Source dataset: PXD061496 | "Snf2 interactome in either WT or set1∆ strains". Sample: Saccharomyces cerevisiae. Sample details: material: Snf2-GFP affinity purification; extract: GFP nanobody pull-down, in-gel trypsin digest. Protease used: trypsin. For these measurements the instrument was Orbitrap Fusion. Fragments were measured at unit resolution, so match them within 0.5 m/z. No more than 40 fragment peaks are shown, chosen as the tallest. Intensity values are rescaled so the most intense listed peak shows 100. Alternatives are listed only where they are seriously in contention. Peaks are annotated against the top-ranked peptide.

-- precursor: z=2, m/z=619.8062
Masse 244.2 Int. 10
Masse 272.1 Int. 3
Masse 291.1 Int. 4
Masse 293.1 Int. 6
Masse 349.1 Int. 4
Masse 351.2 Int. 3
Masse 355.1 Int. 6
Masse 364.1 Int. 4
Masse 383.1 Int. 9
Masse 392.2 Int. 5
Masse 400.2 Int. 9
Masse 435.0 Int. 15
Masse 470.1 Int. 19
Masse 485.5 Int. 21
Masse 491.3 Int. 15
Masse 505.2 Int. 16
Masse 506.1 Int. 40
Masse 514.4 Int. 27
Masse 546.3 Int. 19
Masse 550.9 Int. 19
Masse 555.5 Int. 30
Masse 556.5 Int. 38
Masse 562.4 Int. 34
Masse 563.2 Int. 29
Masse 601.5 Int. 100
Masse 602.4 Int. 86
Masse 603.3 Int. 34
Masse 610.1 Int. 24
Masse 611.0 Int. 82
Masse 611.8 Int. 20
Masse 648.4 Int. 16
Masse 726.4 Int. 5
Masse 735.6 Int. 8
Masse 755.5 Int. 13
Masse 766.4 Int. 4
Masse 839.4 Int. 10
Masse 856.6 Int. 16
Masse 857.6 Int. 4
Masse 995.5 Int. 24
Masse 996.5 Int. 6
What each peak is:
* 244.2 = y2
* 355.1 = a3
* 383.1 = b3
* 400.2 = y3
* 611.0 = p-H2O²⁺
* 726.4 = b6
* 755.5 = y6
* 839.4 = b7
* 856.6 = y7
* 857.6 = y7 13C
* 995.5 = b8
* 996.5 = b8 13C
Best candidate: [Formyl]-C[Carbamidomethyl]GHTNQLRPK [0.70]; C[Carbamidomethyl]GHT[Formyl]NQLRPK [0.10]
These differ only in where the modification sits.
Neutral mass: 1237.598 Da